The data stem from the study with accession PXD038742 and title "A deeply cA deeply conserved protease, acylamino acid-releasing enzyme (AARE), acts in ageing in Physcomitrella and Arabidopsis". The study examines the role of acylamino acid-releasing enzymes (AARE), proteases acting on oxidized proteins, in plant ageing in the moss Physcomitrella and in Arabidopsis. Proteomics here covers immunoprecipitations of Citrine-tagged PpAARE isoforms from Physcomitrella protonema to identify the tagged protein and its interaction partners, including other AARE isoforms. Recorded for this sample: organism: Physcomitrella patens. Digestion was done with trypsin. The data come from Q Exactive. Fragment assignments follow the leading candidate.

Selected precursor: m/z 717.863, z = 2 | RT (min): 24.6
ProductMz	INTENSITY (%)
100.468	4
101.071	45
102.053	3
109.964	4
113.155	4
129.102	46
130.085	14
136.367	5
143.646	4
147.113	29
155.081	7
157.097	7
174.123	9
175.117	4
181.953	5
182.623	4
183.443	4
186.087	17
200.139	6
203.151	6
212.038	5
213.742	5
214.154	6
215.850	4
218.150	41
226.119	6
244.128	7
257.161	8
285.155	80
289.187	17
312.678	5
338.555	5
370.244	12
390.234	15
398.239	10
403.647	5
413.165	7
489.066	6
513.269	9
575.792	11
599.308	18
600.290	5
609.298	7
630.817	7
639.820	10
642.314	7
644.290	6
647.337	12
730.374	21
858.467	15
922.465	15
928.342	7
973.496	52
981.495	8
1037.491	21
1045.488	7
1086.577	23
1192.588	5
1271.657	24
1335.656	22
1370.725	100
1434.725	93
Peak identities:
101.07 → imm. Q
102.05 → imm. E
129.10 → a2
130.09 → y1-NH3
147.11 → y1
157.10 → b2
186.09 → int GQ
200.14 → y2-H2O
218.15 → y2
244.13 → int DK
257.16 → a3
285.16 → b3
289.19 → y3
370.24 → a4
390.23 → y4
398.24 → b4
513.27 → b5
575.79 → y10++
600.29 → b11-H2O++
609.30 → b11++
630.82 → y11-H2O++
639.82 → y11++
647.34 → y6
730.37 → y7-CH4SO
858.47 → y8-CH4SO
922.47 → y8
973.50 → y9-CH4SO
981.50 → b9-CH4SO
1037.49 → y9
1045.49 → b9
1086.58 → y10-CH4SO
1271.66 → y12-CH4SO
1335.66 → y12
1434.73 → prec
First choice: VGQIDKM(+15.99)EQTAAK
Conf.: 90%
Not ruled out: none in contention
Formula: C59H103N17O22S | Calculated mass: 1433.7184 Da | Share of listed intensity explained: 74% | Bond coverage: 10 of 12